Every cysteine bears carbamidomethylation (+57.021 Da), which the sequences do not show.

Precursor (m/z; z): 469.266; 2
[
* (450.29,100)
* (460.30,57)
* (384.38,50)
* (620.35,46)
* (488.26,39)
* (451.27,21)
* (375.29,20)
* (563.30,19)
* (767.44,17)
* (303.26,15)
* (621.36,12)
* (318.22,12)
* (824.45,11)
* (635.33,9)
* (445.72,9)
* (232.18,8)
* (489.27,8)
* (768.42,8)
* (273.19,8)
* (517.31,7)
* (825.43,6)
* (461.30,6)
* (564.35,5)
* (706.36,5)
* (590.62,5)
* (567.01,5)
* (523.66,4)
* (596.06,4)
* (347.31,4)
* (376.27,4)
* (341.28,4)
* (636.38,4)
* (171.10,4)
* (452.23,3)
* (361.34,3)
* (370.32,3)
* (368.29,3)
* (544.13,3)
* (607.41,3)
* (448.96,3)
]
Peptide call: LGFGIFAGR - very high
Mods: none | Theoretical neutral mass: 936.5181 Da | Bond coverage: 7 of 8 | Observed mass: 936.517 Da | Residues whose order the peaks leave open: G8-R9
Assigned peaks:
450.29	y4
460.30	p-H2O^2+
384.38	y7^2+
620.35	y6
488.26	b5
451.27	y4 iso1
375.29	b4
563.30	y5
767.44	y7
303.26	y3
621.36	y6 iso1
318.22	b3
824.45	y8
635.33	b6
232.18	y2
489.27	b5 iso1
768.42	y7 iso1
825.43	y8 iso1
564.35	y5 iso1
706.36	b7
347.31	a4
376.27	b4 iso1
636.38	b6 iso1
171.10	b2
607.41	a6

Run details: The sample originates from Magallana gigas. Sample conditions: material: gill mitochondria; extract: phosphoprotein-enriched mitochondrial proteins. Digest: trypsin. Fragments were measured at unit resolution, so match them within 0.5 m/z.